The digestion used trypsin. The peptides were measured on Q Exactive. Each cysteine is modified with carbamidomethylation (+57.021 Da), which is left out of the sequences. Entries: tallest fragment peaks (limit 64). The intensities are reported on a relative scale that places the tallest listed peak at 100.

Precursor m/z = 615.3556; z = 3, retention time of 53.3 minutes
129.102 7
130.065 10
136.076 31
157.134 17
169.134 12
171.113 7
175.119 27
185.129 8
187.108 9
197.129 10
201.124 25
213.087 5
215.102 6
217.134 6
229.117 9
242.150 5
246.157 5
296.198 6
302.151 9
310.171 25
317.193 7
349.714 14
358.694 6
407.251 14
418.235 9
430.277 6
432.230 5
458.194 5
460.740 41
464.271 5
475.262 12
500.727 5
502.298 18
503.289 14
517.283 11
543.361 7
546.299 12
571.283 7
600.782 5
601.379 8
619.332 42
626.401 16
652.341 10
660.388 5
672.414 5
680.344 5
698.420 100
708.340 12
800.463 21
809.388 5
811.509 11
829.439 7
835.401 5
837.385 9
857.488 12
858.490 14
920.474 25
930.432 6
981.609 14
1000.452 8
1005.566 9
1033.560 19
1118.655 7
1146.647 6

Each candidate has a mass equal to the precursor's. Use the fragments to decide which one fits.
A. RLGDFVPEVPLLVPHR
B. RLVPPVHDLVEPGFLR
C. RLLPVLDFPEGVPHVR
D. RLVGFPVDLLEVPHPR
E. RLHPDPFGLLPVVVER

E (RLHPDPFGLLPVVVER). Matches among the b and y ions: 1 for A, 1 for B, 1 for C, 1 for D and 16 for E.

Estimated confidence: 99%
Fragment ions: 169.134: int. PV-28; 171.113: int. GL; 175.119: y1; 197.129: int. PV; 201.124: int. VE-28; 213.087: int. PD; 229.117: int. VE; 296.198: int. PVV; 302.151: int. PFG; 310.171: b5(2+); 349.714: y6(2+); 358.694: b6(2+); 407.251: b3; 432.230: b7(2+); 460.740: b8(2+); 502.298: y4; 517.283: b9(2+); 619.332: b5; 698.420: y6; 811.509: y7; 920.474: b8; 981.609: y9; 1005.566: a9; 1033.560: b9; 1118.655: a10; 1146.647: b10
Probable second peptide in the scan: YPEGLANQGIGAELIAAR, charge 3, m/z 615.00; its peaks: 246.157: y2; 317.193: y3; 430.277: y4; 543.361: y5; 800.463: y8; 930.432: b9